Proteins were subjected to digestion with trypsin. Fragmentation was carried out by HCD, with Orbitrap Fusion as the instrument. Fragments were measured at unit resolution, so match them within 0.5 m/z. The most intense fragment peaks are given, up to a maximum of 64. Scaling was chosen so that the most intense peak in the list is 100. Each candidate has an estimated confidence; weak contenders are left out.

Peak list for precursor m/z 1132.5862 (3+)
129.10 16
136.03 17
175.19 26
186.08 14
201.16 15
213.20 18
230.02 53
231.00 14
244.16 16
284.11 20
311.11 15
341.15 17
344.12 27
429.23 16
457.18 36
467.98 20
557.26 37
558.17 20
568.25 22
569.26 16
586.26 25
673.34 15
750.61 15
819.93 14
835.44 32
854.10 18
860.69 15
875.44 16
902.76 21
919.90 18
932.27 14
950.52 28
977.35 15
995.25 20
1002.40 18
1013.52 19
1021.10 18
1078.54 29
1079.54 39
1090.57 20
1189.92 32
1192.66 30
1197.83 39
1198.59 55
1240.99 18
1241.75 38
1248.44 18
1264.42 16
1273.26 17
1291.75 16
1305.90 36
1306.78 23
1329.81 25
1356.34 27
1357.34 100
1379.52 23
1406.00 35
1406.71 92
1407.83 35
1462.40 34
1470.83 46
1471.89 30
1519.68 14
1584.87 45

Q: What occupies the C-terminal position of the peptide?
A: The residue is arginine (R).

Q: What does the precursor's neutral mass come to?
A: Neutral mass = 3 × (m/z − 1.00728) = 3394.737 Da.

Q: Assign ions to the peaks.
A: y1 175.19; y5 557.26; y7 835.44; y8 950.52; y9 1078.54; y12 1406.71; y13 1519.68; y17²⁺ 1013.52; y21²⁺ 1197.83; y22²⁺ 1240.99; y23²⁺ 1305.90; y24²⁺ 1356.34; y25²⁺ 1406.00; b2 230.02; b4 344.12; b5 457.18; b6 586.26; b10 1002.40; b6-H2O 568.25; a5 429.23; Imm-Y 136.03; y12 13C 1407.83

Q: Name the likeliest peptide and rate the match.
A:
1. TQGGIEVTESPGLTHQQLLSQIQDYDGLIVR (99%)

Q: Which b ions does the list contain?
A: b2, b4, b5, b6 and b10.

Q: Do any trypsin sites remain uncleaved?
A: No.